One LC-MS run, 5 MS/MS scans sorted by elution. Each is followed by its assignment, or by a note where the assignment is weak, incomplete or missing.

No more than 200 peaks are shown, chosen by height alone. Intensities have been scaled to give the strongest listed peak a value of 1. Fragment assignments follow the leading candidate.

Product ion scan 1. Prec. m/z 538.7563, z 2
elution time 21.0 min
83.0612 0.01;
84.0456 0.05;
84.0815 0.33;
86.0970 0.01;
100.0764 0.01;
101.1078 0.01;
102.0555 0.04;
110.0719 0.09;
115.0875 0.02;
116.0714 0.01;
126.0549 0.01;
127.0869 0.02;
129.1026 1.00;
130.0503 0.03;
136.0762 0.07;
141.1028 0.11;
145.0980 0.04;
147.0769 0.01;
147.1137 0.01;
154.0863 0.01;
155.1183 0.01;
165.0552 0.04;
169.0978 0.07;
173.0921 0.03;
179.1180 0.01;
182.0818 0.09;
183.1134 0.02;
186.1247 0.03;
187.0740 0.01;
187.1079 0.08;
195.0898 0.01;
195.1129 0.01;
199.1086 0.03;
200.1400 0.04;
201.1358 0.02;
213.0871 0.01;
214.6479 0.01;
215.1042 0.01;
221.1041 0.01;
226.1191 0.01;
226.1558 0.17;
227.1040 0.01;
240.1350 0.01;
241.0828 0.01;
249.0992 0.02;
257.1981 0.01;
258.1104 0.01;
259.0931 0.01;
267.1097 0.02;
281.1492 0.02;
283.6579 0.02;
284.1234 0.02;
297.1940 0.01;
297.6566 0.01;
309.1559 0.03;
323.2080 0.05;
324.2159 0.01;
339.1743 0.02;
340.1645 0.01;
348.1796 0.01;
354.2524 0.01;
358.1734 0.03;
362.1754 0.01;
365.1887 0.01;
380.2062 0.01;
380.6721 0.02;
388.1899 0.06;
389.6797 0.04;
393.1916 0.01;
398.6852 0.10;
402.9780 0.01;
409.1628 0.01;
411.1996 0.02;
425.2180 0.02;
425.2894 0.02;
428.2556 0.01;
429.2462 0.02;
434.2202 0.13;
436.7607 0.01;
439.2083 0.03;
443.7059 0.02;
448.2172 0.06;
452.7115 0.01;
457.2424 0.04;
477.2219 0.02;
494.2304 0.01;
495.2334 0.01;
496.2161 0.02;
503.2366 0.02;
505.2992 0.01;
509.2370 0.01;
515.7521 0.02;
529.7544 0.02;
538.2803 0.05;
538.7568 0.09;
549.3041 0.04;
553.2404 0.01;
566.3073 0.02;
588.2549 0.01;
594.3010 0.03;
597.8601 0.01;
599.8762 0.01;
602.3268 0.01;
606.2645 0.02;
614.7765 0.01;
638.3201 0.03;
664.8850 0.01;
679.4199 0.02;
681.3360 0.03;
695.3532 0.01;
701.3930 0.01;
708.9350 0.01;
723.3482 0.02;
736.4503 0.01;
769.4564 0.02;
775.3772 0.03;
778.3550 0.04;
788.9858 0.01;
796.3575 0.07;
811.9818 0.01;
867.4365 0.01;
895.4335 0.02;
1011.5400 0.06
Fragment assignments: 84.0456 -> imm. E-H2O | 84.0815 -> imm. K-NH3 | 101.1078 -> imm. K | 102.0555 -> imm. E | 110.0719 -> imm. H | 136.0762 -> imm. Y | 145.0980 -> a2 | 173.0921 -> b2 | 182.0818 -> y1 | 281.1492 -> y2 | 284.1234 -> b3-H2O | 358.1734 -> internal-GGKD | 380.2062 -> internal-HGGK | 388.1899 -> y7^2 | 389.6797 -> b8-H2O^2 | 398.6852 -> b8^2 | 439.2083 -> b9-H2O^2 | 443.7059 -> y8-H2O^2 | 448.2172 -> b9^2 | 452.7115 -> y8^2 | 494.2304 -> y9-H2O^2 | 496.2161 -> b5 | 503.2366 -> y9^2 | 529.7544 -> prec-H2O^2 | 538.7568 -> prec^2 | 553.2404 -> b6 | 638.3201 -> y6 | 681.3360 -> b7 | 775.3772 -> y7 | 778.3550 -> b8-H2O | 796.3575 -> b8 | 867.4365 -> a9 | 895.4335 -> b9
Best hit: ATEHGGKDVY
Confidence: 99%
Mods: none
Elemental formula: C46H69N13O17
Explained intensity: 35%
Bonds covered: 9 of 9
From protein: AT-rich interactive domain-containing protein 2 (ARID2, Q68CP9)
Precursor neutral mass: 1075.498 Da

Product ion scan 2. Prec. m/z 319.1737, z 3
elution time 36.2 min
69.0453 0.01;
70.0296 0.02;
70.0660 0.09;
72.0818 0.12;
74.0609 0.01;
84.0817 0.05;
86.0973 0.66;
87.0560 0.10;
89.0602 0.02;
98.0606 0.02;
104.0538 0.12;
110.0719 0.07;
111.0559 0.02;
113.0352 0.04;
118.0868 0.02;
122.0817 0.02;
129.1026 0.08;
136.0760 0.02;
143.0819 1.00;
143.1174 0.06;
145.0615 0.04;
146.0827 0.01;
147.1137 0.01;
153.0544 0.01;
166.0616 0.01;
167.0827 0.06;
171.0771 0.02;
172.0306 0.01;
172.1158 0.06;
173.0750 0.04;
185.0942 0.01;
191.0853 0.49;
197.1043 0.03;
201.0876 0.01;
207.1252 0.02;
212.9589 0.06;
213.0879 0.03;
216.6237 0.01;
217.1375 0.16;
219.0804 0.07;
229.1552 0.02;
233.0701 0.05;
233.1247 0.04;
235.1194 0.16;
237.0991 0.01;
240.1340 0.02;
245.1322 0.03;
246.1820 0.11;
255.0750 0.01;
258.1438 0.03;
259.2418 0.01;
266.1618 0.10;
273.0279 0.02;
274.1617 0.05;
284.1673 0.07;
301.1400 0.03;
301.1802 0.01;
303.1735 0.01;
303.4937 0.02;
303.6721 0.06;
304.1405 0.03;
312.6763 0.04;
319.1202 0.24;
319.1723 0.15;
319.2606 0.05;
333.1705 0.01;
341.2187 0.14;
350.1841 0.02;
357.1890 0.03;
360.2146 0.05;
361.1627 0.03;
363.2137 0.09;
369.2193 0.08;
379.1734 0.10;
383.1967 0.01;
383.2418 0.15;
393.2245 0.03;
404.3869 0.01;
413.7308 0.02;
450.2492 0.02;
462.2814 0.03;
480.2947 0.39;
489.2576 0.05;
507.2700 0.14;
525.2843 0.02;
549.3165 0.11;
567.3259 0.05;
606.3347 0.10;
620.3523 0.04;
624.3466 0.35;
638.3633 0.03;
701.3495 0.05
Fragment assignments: 70.0660 -> imm. P | 72.0818 -> imm. V | 84.0817 -> imm. K-NH3 | 86.0973 -> imm. L/I | 104.0538 -> imm. M | 110.0719 -> imm. H | 118.0868 -> y1 | 145.0615 -> internal-GS | 167.0827 -> internal-SP-H2O | 185.0942 -> internal-SP | 191.0853 -> a2 | 207.1252 -> internal-PH-CO | 217.1375 -> internal-ML-CO | 219.0804 -> b2 | 229.1552 -> y2-NH3 | 235.1194 -> internal-PH | 240.1340 -> internal-LGS-H2O | 245.1322 -> internal-ML | 246.1820 -> y2 | 258.1438 -> internal-LGS | 266.1618 -> internal-HK | 284.1673 -> y5^2 | 303.6721 -> y6-H2O^2 | 312.6763 -> y6^2 | 319.1723 -> prec^3 | 360.2146 -> y7-H2O^2 | 363.2137 -> internal-PHK | 369.2193 -> y7^2 | 379.1734 -> internal-GSPH | 383.2418 -> y3 | 450.2492 -> internal-SPHK | 462.2814 -> y4-H2O | 480.2947 -> y4 | 549.3165 -> y5-H2O | 567.3259 -> y5 | 606.3347 -> y6-H2O | 624.3466 -> y6
Best hit: SMLGSPHKV
Confidence: 99%
Mods: none
Elemental formula: C41H70N12O12S
Explained intensity: 59%
Bonds covered: 7 of 8
From protein: Phagosome assembly factor 1 (PHAF1, Q9BSU1)
Precursor neutral mass: 954.499 Da

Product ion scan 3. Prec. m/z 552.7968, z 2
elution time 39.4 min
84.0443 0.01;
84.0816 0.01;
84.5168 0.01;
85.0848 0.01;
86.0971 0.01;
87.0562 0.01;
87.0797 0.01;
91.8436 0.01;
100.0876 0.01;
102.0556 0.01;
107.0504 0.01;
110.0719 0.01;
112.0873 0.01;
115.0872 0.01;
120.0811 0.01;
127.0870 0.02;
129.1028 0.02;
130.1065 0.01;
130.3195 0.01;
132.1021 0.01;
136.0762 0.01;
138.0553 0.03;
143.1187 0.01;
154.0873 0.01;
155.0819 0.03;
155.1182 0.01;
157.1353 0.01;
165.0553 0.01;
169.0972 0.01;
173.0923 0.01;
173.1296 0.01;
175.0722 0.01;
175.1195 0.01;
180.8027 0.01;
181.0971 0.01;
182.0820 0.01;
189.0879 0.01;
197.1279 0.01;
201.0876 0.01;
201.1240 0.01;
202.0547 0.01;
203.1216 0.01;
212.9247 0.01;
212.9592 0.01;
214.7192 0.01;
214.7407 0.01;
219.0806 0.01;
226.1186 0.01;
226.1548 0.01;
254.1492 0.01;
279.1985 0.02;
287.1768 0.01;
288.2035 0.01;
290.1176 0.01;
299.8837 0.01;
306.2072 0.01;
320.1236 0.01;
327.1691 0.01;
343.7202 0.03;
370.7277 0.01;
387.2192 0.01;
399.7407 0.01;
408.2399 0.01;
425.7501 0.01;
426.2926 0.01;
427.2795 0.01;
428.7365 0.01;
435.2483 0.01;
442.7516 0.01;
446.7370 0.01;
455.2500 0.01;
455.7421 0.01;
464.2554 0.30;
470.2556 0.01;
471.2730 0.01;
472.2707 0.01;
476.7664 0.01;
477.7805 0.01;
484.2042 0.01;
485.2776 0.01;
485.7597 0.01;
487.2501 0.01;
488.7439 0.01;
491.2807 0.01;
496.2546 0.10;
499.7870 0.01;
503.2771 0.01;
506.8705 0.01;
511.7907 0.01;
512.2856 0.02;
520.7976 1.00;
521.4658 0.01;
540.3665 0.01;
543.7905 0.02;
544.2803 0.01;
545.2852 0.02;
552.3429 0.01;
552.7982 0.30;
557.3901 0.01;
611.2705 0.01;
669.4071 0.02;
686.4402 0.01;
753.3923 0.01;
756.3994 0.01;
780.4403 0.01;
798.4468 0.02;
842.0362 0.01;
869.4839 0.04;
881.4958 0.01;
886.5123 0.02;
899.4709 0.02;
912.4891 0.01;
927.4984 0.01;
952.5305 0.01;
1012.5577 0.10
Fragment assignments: 84.0443 -> imm. E-H2O | 86.0971 -> imm. L/I | 102.0556 -> imm. E | 112.0873 -> imm. R-NH3 | 132.1021 -> y1 | 155.0819 -> b2-CH4SO | 219.0806 -> b2 | 226.1186 -> b3-CH4SO | 279.1985 -> y4^2 | 288.2035 -> y2 | 290.1176 -> b3 | 343.7202 -> y5^2 | 408.2399 -> y6^2 | 426.2926 -> y3-H2O | 427.2795 -> y3-NH3 | 435.2483 -> y7-NH3^2 | 484.2042 -> b5-CH4SO | 487.2501 -> b8^2 | 520.7976 -> prec-CH4SO^2 | 540.3665 -> y4-NH3 | 543.7905 -> prec-H2O^2 | 544.2803 -> prec-NH3^2 | 552.7982 -> prec^2 | 557.3901 -> y4 | 669.4071 -> y5-NH3 | 753.3923 -> b7-CH4SO | 798.4468 -> y6-NH3 | 869.4839 -> y7-NH3 | 886.5123 -> y7
Best hit: AM[+15.9949]AEEIRRL
Confidence: 90%
Mods: oxidation on M2
Elemental formula: C45H81N15O15S
Explained intensity: 64%
Bonds covered: 6 of 8
From protein: Mitofusin-2 (MFN2, O95140)
Precursor neutral mass: 1103.579 Da

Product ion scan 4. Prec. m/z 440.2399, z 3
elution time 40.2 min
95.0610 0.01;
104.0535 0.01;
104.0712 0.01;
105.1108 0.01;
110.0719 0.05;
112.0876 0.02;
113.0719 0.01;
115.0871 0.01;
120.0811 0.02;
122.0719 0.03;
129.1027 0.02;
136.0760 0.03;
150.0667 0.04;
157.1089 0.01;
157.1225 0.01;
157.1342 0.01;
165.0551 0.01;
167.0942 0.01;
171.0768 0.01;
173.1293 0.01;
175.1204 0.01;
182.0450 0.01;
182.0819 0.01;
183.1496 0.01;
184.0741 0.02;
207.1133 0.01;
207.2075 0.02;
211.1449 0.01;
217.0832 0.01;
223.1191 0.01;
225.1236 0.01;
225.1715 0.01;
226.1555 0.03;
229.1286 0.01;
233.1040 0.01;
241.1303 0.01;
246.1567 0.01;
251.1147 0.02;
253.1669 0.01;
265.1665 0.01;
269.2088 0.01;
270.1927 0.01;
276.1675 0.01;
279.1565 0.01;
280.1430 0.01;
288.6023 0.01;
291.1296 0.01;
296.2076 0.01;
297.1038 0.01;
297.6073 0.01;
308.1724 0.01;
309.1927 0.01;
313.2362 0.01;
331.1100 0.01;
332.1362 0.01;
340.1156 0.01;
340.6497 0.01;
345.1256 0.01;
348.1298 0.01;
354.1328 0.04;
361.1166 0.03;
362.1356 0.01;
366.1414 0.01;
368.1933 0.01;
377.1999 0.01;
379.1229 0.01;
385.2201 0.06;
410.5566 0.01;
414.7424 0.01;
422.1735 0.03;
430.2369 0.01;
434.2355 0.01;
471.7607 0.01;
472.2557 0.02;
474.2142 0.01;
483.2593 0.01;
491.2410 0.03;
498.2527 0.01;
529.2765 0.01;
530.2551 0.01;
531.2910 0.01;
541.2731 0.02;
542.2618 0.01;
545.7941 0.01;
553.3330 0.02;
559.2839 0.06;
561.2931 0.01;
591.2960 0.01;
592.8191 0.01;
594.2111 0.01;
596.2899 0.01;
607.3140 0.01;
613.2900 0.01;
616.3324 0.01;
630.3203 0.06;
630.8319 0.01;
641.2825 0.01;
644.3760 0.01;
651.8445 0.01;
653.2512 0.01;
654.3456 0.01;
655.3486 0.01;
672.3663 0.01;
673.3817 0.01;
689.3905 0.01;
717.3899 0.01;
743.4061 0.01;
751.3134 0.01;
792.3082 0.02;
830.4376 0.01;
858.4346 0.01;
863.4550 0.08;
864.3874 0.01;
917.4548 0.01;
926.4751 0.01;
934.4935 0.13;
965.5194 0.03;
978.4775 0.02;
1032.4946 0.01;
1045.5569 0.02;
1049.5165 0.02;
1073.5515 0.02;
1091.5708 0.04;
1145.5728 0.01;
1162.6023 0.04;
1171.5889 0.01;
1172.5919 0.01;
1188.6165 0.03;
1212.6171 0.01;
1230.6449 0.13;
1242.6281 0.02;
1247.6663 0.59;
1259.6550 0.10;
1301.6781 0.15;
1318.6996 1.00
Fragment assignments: 104.0535 -> imm. M | 112.0876 -> imm. R-NH3 | 229.1286 -> y2-NH3 | 246.1567 -> y2 | 253.1669 -> b2-NH3 | 270.1927 -> b2 | 280.1430 -> b5^2 | 368.1933 -> b3-NH3 | 377.1999 -> y3 | 385.2201 -> b3 | 414.7424 -> b7^2 | 434.2355 -> prec-H2O^3 | 471.7607 -> b8^2 | 472.2557 -> b4 | 474.2142 -> y4-NH3 | 491.2410 -> y4 | 531.2910 -> a5 | 541.2731 -> b5-H2O | 542.2618 -> b5-NH3 | 559.2839 -> b5 | 630.3203 -> y5-NH3 | 644.3760 -> a6 | 672.3663 -> b6 | 743.4061 -> y6-NH3 | 830.4376 -> y7-NH3 | 917.4548 -> y8-NH3 | 934.4935 -> y8 | 1032.4946 -> y9-NH3 | 1045.5569 -> a9 | 1049.5165 -> y9 | 1073.5515 -> b9 | 1145.5728 -> y10-NH3 | 1162.6023 -> y10 | 1318.6996 -> prec
Best hit: RLDSSIRNMRA
Confidence: 99%
Mods: none
Elemental formula: C52H95N21O17S
Explained intensity: 45%
Bonds covered: 9 of 10
From protein: Ras GTPase-activating-like protein IQGAP1 (IQGAP1, P46940)
Precursor neutral mass: 1317.698 Da

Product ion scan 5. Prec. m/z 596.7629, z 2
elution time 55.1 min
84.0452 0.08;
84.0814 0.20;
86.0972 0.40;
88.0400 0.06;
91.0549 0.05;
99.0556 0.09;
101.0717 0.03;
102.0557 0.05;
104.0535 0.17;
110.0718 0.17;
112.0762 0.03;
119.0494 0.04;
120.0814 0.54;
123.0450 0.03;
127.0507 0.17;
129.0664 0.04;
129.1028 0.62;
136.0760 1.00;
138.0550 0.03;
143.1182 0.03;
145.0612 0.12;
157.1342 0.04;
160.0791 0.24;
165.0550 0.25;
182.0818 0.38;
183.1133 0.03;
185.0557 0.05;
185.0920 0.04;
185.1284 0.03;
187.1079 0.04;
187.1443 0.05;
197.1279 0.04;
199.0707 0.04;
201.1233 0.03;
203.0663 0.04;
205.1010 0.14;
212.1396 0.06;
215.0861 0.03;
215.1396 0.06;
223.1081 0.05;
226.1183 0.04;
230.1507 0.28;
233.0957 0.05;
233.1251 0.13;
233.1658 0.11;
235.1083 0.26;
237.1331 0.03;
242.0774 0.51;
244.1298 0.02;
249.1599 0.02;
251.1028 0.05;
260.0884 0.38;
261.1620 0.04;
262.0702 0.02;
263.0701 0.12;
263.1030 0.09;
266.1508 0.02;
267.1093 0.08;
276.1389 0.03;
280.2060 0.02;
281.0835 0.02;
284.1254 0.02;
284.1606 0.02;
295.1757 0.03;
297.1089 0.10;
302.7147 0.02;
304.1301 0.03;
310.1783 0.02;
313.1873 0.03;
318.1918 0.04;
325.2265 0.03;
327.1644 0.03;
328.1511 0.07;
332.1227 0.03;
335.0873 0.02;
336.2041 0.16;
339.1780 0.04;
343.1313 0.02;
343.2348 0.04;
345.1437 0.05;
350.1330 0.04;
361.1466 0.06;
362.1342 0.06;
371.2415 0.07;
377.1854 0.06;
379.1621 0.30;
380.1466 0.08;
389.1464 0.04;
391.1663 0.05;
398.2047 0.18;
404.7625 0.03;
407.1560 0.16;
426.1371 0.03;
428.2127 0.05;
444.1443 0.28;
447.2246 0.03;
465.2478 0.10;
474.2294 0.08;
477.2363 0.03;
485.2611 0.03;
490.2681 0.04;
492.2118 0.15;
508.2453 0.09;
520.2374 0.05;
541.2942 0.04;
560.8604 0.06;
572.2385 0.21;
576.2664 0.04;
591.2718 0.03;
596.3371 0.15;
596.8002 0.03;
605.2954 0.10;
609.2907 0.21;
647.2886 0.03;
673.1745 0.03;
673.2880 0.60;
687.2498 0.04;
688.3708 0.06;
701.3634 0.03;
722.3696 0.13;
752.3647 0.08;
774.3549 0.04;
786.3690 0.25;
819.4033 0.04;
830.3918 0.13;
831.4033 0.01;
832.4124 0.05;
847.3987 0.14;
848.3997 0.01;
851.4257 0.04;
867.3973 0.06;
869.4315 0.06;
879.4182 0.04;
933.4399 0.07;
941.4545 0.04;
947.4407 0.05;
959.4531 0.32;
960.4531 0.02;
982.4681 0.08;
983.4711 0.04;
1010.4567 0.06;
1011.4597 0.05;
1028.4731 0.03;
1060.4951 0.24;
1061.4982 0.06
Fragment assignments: none made
Best hit: unassigned
Precursor neutral mass: 1191.511 Da

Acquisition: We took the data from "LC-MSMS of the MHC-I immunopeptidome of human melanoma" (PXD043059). Sampled organism(s): Homo sapiens. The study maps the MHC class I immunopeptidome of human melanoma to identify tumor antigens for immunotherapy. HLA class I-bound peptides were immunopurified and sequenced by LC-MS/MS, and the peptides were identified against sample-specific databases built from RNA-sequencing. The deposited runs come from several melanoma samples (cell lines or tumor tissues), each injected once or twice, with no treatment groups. Conditions of this sample: extract: MHC class I immunoprecipitated peptides. These peptides were analyzed without prior protease digestion. Instrument for these spectra: orbitrap.